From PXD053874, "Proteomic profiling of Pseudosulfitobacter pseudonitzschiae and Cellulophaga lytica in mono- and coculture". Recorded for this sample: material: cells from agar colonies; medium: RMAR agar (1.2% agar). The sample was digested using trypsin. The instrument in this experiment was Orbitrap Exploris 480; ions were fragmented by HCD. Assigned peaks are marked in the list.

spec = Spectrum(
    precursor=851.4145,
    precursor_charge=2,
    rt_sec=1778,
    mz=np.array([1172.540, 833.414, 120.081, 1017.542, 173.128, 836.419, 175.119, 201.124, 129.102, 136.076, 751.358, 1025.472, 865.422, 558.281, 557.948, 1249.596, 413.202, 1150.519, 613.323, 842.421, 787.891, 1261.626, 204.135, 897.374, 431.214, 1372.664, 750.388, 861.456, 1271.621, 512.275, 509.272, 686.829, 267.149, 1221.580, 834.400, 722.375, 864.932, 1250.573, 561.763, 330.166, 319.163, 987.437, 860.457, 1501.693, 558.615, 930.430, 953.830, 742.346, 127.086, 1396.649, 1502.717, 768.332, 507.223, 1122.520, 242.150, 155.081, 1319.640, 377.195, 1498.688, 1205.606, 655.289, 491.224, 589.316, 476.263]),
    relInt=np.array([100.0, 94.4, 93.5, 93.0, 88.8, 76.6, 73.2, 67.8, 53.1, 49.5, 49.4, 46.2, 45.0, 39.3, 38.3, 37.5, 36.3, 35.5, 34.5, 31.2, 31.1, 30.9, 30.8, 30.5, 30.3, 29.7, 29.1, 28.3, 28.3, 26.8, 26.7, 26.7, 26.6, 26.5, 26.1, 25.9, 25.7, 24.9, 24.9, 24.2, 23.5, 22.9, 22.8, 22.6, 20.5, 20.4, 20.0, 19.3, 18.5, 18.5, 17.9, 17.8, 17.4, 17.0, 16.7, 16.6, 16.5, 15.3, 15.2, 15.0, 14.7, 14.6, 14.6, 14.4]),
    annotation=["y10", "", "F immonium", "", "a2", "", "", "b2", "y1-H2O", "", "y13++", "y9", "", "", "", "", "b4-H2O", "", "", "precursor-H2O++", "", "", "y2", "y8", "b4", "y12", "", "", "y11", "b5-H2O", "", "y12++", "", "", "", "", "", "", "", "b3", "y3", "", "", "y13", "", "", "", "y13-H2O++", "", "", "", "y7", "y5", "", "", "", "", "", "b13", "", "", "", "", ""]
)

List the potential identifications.
TVETVFKENFGMDGK
Confidence: 0.99

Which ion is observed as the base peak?
The peak at m/z 1172.540 belongs to y10, i.e. the last 10 residues (FKENFGMDGK), charge 1+.